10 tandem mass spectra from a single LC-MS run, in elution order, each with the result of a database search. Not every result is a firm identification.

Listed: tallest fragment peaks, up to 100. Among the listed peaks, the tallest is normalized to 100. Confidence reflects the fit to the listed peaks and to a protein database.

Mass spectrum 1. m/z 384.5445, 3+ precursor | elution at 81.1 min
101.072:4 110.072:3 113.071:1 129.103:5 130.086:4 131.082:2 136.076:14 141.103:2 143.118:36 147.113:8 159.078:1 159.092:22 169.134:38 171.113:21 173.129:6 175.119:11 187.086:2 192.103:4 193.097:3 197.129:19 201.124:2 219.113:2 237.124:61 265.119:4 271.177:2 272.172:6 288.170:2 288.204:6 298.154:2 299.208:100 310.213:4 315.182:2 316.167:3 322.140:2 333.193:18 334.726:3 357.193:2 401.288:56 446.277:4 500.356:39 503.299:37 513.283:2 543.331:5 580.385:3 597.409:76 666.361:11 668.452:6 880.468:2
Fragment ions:
- 147.11: y1+
- 446.28: y3+
- 543.33: y4+
- 272.17: y4++
- 880.47: y7+
- 159.08: b2+
- 129.10: y1-H2O+
- 130.09: y1-NH3+
- 131.08: a2+
- 110.07: H immonium
- 159.09: W immonium
Plausible peptides:
1. ASIEAHPWLK	tentative
2. ASIEAHPLWK	doubtful

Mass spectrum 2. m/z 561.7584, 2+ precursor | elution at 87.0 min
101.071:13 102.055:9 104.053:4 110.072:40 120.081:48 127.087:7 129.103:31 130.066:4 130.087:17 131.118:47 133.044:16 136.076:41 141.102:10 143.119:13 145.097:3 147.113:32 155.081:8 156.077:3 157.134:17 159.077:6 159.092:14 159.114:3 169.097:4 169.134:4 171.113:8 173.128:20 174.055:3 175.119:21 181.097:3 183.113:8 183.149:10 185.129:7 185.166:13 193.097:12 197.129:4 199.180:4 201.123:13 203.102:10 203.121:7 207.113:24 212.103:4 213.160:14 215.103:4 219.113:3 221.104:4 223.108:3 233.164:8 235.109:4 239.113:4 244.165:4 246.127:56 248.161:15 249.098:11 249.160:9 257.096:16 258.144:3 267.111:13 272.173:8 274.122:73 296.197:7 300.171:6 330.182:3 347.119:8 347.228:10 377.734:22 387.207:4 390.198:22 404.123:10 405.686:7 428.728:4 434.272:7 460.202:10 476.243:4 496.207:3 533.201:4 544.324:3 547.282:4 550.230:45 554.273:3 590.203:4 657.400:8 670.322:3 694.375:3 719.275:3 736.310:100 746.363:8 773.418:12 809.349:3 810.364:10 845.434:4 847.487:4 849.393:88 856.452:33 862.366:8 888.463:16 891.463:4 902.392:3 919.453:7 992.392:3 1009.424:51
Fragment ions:
- 147.11: y1+
- 390.20: y3+
- 550.23: y4+
- 736.31: y5+
- 849.39: y6+
- 1009.42: y7+
- 274.12: b2+
- 387.21: b3+
- 129.10: y1-H2O+
- 130.09: y1-NH3+
- 258.14: y2-H2O+
- 533.20: y4-NH3+
- 719.28: y5-NH3+
- 992.39: y7-NH3+
- 496.21: y7-H2O++
- 246.13: a2+
- 404.12: int C(cam)NE
- 460.20: int C(cam)IW
- 590.20: int WC(cam)NE
- 102.06: E immonium
- 133.04: C(cam) immonium
- 159.09: W immonium
Plausible peptides:
1. IC(cam)IWC(cam)NEK	leaning
2. IC(cam)LWC(cam)NEK	doubtful

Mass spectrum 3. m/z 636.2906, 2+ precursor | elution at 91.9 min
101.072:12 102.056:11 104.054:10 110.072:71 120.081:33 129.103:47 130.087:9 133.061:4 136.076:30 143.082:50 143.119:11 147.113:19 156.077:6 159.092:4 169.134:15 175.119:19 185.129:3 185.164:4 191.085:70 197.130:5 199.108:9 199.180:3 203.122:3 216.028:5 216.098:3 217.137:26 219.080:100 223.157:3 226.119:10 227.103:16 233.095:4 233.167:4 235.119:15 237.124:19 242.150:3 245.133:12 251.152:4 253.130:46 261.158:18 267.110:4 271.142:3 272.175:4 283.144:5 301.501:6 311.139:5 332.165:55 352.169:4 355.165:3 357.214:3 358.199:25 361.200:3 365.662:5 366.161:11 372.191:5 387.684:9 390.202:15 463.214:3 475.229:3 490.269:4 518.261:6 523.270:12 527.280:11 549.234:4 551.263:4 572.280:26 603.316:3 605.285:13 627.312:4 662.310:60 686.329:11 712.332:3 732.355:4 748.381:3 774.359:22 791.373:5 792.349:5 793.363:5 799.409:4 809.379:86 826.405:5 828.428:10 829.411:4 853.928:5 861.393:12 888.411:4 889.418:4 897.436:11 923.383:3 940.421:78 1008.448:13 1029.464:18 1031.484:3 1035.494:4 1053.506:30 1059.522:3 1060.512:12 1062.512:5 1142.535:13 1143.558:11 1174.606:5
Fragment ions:
- 147.11: y1+
- 261.16: y2+
- 390.20: y3+
- 518.26: y4+
- 605.29: y5+
- 662.31: y6+
- 809.38: y7+
- 940.42: y8+
- 1053.51: y9+
- 219.08: b2+
- 332.17: b3+
- 129.10: y1-H2O+
- 130.09: y1-NH3+
- 372.19: y3-H2O+
- 791.37: y7-H2O+
- 792.35: y7-NH3+
- 923.38: y8-NH3+
- 1035.49: y9-H2O+
- 191.09: a2+
- 216.10: int SQ
- 217.14: int MI-CO
- 245.13: int MI
- 101.07: Q immonium
- 102.06: E immonium
- 104.05: M immonium
- 120.08: F immonium
Plausible peptides:
1. SMIMFGSQENK	confident
Molecular formula: C53H86N14O18S2; Error: -1.5 ppm; Share of listed intensity explained: 51%; Order not fixed by the main ion series: S1-M2

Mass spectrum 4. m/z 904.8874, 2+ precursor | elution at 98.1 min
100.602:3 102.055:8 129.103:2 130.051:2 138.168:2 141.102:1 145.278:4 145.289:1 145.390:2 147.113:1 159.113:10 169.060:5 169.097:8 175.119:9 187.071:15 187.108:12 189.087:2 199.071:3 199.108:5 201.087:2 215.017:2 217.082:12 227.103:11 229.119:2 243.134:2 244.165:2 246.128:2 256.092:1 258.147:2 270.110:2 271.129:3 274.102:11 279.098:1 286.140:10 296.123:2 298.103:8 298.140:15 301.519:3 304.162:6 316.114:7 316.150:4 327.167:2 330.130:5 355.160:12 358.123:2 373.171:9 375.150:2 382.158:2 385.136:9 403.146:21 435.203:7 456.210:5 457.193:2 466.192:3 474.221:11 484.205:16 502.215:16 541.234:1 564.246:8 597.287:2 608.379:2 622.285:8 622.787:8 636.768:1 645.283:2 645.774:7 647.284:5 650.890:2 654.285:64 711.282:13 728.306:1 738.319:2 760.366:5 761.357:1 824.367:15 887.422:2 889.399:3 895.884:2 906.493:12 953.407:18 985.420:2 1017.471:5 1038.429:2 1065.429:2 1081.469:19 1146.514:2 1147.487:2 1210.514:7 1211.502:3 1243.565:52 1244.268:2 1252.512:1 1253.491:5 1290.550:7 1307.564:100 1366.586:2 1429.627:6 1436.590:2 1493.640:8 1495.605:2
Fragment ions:
- 175.12: y1+
- 304.16: y2+
- 435.20: y3+
- 564.25: y4+
- 711.28: y5+
- 824.37: y6+
- 953.41: y7+
- 1081.47: y8+
- 541.23: y8++
- 1210.51: y9+
- 1307.56: y10+
- 654.29: y10++
- 1493.64: y12+
- 187.11: b2+
- 316.15: b3+
- 373.17: b4+
- 502.22: b5+
- 728.31: b7+
- 985.42: b9+
- 647.28: y5-CH4SO+
- 760.37: y6-CH4SO+
- 1017.47: y8-CH4SO+
- 1146.51: y9-CH4SO+
- 1243.57: y10-CH4SO+
- 1290.55: y10-NH3+
- 622.29: y10-CH4SO++
- 645.28: y10-H2O++
- 645.77: y10-NH3++
- 1429.63: y12-CH4SO+
- 738.32: y12-H2O++
- 169.10: b2-H2O+
- 298.14: b3-H2O+
- 355.16: b4-H2O+
- 484.21: b5-H2O+
- 159.11: a2+
- 474.22: a5+
- 895.88: precursor-H2O++
- 169.06: int EG-H2O
- 187.07: int EG
- 189.09: int SE-CO
- 199.07: int SE-H2O
- 199.11: int EP-CO
- 217.08: int SE
- 227.10: int EP
- 243.13: int EI
- 256.09: int SEG-H2O
- 274.10: int SEG
- 298.10: int EGE-H2O
- 316.11: int EGE
- 403.15: int SEGE
- 597.29: int PEQEI
- 102.06: E immonium
- 622.79: y10-CH4SO++ 13C
Plausible peptides:
1. VSEGEPEQEIM(ox)EMER	confident
Molecular formula: C72H117N19O31S2; Error: -0.1 ppm; Share of listed intensity explained: 83%; Order not fixed by the main ion series: V1-S2

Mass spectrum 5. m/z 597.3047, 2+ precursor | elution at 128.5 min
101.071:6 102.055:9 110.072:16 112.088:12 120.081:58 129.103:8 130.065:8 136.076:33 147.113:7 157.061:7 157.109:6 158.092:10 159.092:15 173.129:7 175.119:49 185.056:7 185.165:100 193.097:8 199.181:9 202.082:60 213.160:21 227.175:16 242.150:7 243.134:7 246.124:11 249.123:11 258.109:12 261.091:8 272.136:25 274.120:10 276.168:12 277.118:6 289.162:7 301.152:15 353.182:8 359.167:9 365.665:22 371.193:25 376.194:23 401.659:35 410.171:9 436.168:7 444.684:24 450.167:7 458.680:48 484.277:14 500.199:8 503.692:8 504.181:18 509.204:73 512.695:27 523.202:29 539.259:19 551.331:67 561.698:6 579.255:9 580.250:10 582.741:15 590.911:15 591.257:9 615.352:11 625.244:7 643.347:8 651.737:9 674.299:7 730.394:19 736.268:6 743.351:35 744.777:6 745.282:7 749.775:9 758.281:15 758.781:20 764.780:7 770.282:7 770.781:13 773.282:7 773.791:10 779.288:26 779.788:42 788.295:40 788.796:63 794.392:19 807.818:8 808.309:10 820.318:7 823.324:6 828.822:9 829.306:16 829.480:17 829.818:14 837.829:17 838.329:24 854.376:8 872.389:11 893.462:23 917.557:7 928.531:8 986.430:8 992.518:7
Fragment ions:
- 175.12: y1+
- 794.39: y6+
- 893.46: y7+
- 202.08: b2+
- 301.15: b3+
- 157.11: y1-H2O+
- 158.09: y1-NH3+
- 730.39: y6-CH4SO+
- 928.53: y8-CH4SO+
- 185.06: b2-NH3+
- 112.09: R-NH3 immonium
Plausible peptides:
1. SNVVDM(ox)LIMR	leaning
2. SNVVDMLIM(ox)R	doubtful

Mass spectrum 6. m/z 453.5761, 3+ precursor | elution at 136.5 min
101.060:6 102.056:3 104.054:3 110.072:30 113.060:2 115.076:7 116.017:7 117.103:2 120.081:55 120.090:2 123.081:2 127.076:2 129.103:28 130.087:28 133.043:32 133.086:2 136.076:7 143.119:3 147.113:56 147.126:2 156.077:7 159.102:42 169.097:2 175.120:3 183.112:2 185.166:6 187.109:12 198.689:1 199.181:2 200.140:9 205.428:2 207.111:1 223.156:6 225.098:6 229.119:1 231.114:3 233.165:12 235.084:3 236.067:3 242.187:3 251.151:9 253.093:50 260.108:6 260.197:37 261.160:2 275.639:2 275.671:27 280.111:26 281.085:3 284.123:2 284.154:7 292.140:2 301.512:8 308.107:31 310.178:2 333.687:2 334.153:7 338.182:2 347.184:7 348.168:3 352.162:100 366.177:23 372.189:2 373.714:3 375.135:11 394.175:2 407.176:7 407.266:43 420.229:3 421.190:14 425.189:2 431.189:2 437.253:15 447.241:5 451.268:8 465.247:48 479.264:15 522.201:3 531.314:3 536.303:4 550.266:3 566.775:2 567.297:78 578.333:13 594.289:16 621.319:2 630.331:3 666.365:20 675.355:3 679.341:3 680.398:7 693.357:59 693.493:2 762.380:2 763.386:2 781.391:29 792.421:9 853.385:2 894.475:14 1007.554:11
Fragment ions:
- 147.11: y1+
- 260.20: y2+
- 407.27: y3+
- 567.30: y4+
- 284.15: y4++
- 666.37: y5+
- 333.69: y5++
- 781.39: y6+
- 894.48: y7+
- 1007.55: y8+
- 630.33: y10++
- 352.16: b3+
- 465.25: b4+
- 578.33: b5+
- 693.36: b6+
- 347.18: b6++
- 792.42: b7+
- 550.27: b9++
- 129.10: y1-H2O+
- 130.09: y1-NH3+
- 242.19: y2-H2O+
- 275.64: y4-NH3++
- 763.39: y6-H2O+
- 621.32: y10-H2O++
- 334.15: b3-H2O+
- 187.11: a2+
- 437.25: a4+
- 223.16: int HI-CO
- 225.10: int DH-CO
- 229.12: int ID
- 233.17: int FL-CO
- 251.15: int HI
- 253.09: int DH
- 260.11: int VC(cam)
- 261.16: int FL
- 280.11: int C(cam)F-CO
- 308.11: int C(cam)F
- 366.18: int DHI
- 375.14: int DVC(cam)
- 407.18: int VC(cam)F
- 421.19: int C(cam)FL
- 479.26: int DHII
- 522.20: int DVC(cam)F
- 110.07: H immonium
- 120.08: F immonium
- 133.04: C(cam) immonium
Plausible peptides:
1. VDHIIDVC(cam)FLK	confident
Molecular formula: C62H99N15O17S; Error: +0.0 ppm; Share of listed intensity explained: 79%; Order not fixed by the main ion series: D2-H3

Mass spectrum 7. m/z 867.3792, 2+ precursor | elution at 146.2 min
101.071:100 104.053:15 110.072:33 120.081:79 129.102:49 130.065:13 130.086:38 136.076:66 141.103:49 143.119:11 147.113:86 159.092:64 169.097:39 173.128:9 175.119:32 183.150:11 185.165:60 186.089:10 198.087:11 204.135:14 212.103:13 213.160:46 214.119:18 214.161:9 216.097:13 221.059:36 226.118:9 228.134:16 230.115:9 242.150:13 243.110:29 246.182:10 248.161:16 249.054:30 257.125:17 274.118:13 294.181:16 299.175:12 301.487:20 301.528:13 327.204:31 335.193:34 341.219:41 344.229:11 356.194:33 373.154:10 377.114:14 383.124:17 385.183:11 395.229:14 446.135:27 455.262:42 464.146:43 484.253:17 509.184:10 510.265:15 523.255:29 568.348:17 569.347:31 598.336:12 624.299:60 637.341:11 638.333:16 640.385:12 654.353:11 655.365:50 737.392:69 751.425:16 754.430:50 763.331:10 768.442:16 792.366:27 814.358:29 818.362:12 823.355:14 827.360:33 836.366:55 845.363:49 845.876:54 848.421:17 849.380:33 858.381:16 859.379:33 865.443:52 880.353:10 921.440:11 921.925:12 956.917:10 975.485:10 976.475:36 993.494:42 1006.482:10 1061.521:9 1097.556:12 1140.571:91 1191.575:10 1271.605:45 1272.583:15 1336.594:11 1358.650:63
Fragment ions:
- 147.11: y1+
- 294.18: y2+
- 395.23: y3+
- 624.30: y5+
- 737.39: y6+
- 865.44: y7+
- 993.49: y8+
- 1140.57: y9+
- 1271.61: y10+
- 1358.65: y11+
- 129.10: y1-H2O+
- 130.09: y1-NH3+
- 848.42: y7-NH3+
- 975.49: y8-H2O+
- 976.48: y8-NH3+
- 446.14: b4-NH3+
- 858.38: precursor-H2O++
- 356.19: int QIN
- 484.25: int QQIN
- 101.07: Q immonium
- 104.05: M immonium
- 120.08: F immonium
Plausible peptides:
1. SC(cam)QSMFQQINDTFK	fairly confident
Molecular formula: C73H112N20O25S2; Error: -6.4 ppm; Share of listed intensity explained: 36%; Order not fixed by the main ion series: S1-Q3, N10-D11

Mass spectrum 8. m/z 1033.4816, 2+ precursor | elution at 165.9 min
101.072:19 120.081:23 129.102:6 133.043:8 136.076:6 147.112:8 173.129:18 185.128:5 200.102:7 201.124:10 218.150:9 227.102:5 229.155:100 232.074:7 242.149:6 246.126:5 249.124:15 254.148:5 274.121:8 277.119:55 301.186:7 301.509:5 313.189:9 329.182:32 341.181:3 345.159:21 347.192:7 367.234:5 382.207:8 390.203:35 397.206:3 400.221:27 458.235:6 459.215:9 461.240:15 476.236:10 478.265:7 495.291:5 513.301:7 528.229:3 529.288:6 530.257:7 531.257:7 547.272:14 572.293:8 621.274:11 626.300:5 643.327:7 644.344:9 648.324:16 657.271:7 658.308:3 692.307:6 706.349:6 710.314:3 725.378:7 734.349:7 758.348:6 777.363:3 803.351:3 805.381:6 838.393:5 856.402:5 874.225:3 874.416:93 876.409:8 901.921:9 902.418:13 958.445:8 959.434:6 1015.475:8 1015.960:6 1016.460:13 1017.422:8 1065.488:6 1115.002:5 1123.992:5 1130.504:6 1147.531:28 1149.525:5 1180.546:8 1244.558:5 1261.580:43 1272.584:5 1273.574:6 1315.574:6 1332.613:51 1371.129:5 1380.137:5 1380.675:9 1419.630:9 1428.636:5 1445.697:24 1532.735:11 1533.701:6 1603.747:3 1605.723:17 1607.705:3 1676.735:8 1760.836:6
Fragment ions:
- 147.11: y1+
- 218.15: y2+
- 347.19: y3+
- 476.24: y4+
- 547.27: y5+
- 648.32: y6+
- 777.36: y7+
- 874.42: y8+
- 1147.53: y10+
- 1261.58: y11+
- 1332.61: y12+
- 1445.70: y13+
- 1605.72: y14+
- 277.12: b2+
- 390.20: b3+
- 461.24: b4+
- 621.27: b5+
- 734.35: b6+
- 129.10: y1-H2O+
- 201.12: y2-NH3+
- 329.18: y3-H2O+
- 459.22: y4-NH3+
- 856.40: y8-H2O+
- 1017.42: y9-NH3+
- 1130.50: y10-NH3+
- 1244.56: y11-NH3+
- 1315.57: y12-NH3+
- 902.42: b8-NH3+
- 1272.58: b11-NH3+
- 249.12: a2+
- 185.13: int LA
- 227.10: int PE
- 232.07: int AC(cam)
- 246.13: int C(cam)L-CO
- 274.12: int C(cam)L
- 345.16: int LAC(cam)
- 528.23: int PETAE
- 657.27: int PETAEE
- 120.08: F immonium
- 133.04: C(cam) immonium
Plausible peptides:
1. FELAC(cam)LANLC(cam)PETAEEAK	confident
Molecular formula: C88H140N22O31S2; Error: -0.5 ppm; Share of listed intensity explained: 56%; Order not fixed by the main ion series: F1-E2, L9-C10

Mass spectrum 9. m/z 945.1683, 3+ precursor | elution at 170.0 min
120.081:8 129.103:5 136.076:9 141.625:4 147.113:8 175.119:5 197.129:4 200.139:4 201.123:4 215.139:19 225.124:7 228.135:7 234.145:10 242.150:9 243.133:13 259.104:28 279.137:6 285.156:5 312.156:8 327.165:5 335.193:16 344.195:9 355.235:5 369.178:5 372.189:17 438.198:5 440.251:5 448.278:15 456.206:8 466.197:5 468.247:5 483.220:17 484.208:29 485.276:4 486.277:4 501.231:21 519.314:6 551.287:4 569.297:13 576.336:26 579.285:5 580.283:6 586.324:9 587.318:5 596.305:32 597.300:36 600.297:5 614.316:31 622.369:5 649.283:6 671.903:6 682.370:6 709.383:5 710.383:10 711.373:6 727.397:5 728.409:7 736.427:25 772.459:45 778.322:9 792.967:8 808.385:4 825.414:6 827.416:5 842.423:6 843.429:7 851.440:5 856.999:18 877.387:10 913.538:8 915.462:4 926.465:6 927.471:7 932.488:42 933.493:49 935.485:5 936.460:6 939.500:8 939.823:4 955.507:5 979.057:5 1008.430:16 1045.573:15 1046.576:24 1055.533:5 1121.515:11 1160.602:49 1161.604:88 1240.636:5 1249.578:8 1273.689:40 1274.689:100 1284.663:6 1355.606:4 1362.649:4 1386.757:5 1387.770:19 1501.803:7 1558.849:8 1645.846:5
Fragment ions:
- 175.12: y1+
- 649.28: y5+
- 778.32: y6+
- 877.39: y7+
- 1008.43: y8+
- 1121.52: y9+
- 1249.58: y10+
- 1362.65: y11+
- 242.15: b2+
- 355.24: b3+
- 622.37: b11++
- 671.90: b12++
- 736.43: b13++
- 792.97: b14++
- 857.00: b15++
- 913.54: b16++
- 979.06: b17++
- 225.12: b2-NH3+
- 939.50: precursor-NH3+++
Plausible peptides:
1. LQLLNHRPVTAVEIQLMVEESEER	fairly confident
Molecular formula: C122H205N35O40S; Error: +0.9 ppm; Share of listed intensity explained: 13%; Order not fixed by the main ion series: L1-Q2, L4-A11, E20-E23

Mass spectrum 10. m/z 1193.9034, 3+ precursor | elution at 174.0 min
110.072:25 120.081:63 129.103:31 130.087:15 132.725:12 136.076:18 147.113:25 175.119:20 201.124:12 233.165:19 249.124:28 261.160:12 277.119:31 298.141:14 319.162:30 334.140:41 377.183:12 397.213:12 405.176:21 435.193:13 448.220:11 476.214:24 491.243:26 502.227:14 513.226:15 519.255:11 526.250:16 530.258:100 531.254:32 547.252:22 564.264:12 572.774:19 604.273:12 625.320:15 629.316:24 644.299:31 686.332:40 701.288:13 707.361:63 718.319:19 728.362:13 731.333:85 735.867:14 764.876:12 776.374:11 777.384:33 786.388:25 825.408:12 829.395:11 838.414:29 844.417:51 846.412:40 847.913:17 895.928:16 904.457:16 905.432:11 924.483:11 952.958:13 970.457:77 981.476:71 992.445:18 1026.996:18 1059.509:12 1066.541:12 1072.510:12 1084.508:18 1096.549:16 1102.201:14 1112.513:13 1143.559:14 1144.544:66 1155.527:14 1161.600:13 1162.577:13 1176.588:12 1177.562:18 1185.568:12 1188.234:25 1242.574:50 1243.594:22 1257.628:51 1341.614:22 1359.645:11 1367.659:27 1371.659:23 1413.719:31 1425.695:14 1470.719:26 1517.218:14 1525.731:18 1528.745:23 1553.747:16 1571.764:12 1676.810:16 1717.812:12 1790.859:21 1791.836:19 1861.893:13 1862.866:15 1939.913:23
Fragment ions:
- 147.11: y1+
- 319.16: y3+
- 530.26: y5+
- 644.30: y6+
- 731.33: y7+
- 844.42: y8+
- 981.48: y9+
- 491.24: y9++
- 1144.54: y10+
- 572.77: y10++
- 1257.63: y11+
- 629.32: y11++
- 1413.72: y13+
- 707.36: y13++
- 1528.75: y14+
- 764.88: y14++
- 838.41: y15++
- 1790.86: y16+
- 895.93: y16++
- 1861.89: y17+
- 1367.66: y25++
- 277.12: b2+
- 334.14: b3+
- 405.18: b4+
- 476.21: b5+
- 547.25: b6+
- 604.27: b7+
- 718.32: b8+
- 846.41: b9+
- 1072.51: b11+
- 1143.56: b12+
- 1371.66: b14+
- 686.33: b14++
- 1470.72: b15+
- 735.87: b15++
- 1571.76: b16+
- 786.39: b16++
- 952.96: b19++
- 1112.51: b22++
- 1525.73: b29++
- 129.10: y1-H2O+
- 130.09: y1-NH3+
- 513.23: y5-NH3+
- 564.26: y10-NH3++
- 701.29: b8-NH3+
- 829.40: b9-NH3+
- 1553.75: b16-H2O+
- 777.38: b16-H2O++
- 1359.65: b26-H2O++
- 249.12: a2+
- 377.18: a4+
- 448.22: a5+
- 519.26: a6+
- 1188.23: precursor-NH3+++
- 201.12: int VT
- 298.14: int PEA
- 526.25: int PEAVE
- 625.32: int PEAVEV
- 110.07: H immonium
- 120.08: F immonium
- 136.08: Y immonium
Plausible peptides:
1. FEGAAAGNKPEAVEVTFADFDGVLYHISNPNGDK	confident
Molecular formula: C160H235N41O53; Error: -2.0 ppm; Share of listed intensity explained: 70%; Order not fixed by the main ion series: F1-E2, P10-E11, V13-E14, P30-N31, G32-D33

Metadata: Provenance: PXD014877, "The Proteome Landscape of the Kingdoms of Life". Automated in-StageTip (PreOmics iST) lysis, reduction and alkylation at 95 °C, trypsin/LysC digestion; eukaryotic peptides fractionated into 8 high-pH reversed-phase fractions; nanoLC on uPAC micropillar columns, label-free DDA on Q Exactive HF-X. Recorded for this sample: organism: Gallus gallus; fraction: high-pH fraction 7. The sample was digested using trypsin. MS2 fragmentation method: HCD.